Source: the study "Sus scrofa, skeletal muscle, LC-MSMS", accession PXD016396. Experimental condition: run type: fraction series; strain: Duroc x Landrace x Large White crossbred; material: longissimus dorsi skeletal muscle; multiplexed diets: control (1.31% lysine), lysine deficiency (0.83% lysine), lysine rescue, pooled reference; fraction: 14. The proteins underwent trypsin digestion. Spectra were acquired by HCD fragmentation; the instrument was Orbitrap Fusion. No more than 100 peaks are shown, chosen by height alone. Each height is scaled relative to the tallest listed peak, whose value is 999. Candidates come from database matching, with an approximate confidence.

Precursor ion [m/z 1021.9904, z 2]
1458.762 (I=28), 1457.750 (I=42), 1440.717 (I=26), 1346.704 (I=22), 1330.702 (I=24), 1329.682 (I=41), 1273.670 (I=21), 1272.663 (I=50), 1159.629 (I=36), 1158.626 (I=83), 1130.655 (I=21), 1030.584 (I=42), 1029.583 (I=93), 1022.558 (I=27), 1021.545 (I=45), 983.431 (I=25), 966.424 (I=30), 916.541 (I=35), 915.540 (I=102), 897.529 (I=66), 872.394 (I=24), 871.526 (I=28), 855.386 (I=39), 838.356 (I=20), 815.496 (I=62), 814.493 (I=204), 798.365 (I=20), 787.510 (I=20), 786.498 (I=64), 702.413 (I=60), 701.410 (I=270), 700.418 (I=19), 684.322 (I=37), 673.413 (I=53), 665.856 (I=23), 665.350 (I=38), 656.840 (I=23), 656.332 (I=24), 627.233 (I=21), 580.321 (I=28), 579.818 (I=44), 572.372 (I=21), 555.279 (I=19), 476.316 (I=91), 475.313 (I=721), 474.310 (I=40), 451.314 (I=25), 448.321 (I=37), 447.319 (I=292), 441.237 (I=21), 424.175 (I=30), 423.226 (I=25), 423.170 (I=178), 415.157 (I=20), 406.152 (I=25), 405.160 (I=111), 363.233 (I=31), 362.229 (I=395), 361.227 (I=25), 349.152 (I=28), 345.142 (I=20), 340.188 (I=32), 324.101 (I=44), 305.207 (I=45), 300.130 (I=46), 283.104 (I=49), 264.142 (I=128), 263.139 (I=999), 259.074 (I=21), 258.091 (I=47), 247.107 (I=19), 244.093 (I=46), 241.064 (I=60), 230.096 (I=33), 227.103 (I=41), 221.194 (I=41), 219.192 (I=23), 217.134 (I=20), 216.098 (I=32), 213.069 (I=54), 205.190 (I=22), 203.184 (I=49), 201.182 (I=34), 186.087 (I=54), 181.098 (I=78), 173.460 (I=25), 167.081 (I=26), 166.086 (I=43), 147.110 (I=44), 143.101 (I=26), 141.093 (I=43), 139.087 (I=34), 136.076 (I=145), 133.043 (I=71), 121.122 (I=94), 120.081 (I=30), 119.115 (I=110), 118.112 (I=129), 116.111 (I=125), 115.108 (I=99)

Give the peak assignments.
  166.086 y1 +F
  263.139 y2 +P
  423.170 y3 +C(cam)
  362.229 b1 +(itraq8)-G
  475.313 b2 +L
  572.372 b3 +P
  701.410 b4 +E
  814.493 b5 +L
  915.540 b6 +T
  1029.583 b7 +N
  1158.626 b8 +E
  1272.663 b9 +N
  1329.682 b10 +G
  1457.750 b11 +Q
  405.160 y3-H2O
  897.529 b6-H2O
  1440.717 b11-NH3
  447.319 a2
  673.413 a4
  786.498 a5
  186.087 int. GQ
  216.098 int. TN
  227.103 int. PE
  230.096 int. C(cam)P-CO
  244.093 int. NE
  258.091 int. C(cam)P
  300.130 int. NGQ
  324.101 int. YC(cam)
  340.188 int. LPE
  349.152 int. GQY
  415.157 int. NENG
  133.043 immonium C(cam)
  136.076 immonium Y
  115.108 reporter ion
  116.111 reporter ion
  118.112 reporter ion
  119.115 reporter ion
  121.122 reporter ion
  264.142 y2 isotope
  363.233 b1 isotope
  424.175 y3 isotope
  448.321 a2 isotope
  476.316 b2 isotope
  702.413 b4 isotope
  815.496 b5 isotope
  916.541 b6 isotope
  1030.584 b7 isotope
  1159.629 b8 isotope
  1273.670 b9 isotope
  1458.762 b11 isotope

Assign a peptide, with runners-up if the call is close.
(itraq8)-GLPELTNENGQYC(cam)PF - secure, 99%